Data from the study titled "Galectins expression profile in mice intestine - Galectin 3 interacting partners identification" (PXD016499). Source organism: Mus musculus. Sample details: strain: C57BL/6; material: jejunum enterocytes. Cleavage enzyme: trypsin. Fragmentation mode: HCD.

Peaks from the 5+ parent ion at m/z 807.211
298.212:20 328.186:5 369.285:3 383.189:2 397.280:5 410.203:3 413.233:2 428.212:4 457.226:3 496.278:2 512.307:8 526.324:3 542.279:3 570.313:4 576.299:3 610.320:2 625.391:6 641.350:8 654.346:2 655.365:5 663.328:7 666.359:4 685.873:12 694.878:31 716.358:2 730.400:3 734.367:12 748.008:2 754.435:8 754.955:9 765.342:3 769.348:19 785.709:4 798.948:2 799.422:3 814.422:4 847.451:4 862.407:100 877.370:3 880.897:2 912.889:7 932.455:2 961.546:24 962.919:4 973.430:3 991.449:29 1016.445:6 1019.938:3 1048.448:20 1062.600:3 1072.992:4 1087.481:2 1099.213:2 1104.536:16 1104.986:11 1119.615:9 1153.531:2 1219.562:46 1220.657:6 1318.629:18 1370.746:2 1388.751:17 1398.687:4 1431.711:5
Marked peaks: y6+ (576.30), y7+ (663.33), y8-H2O+ (716.36), y8+ (734.37), y9+ (847.45), y14+ (1398.69)
ID: NIDNPAIADIYTEHAHQVVVAKYAPSGFYIASGDISGK
ID confidence: low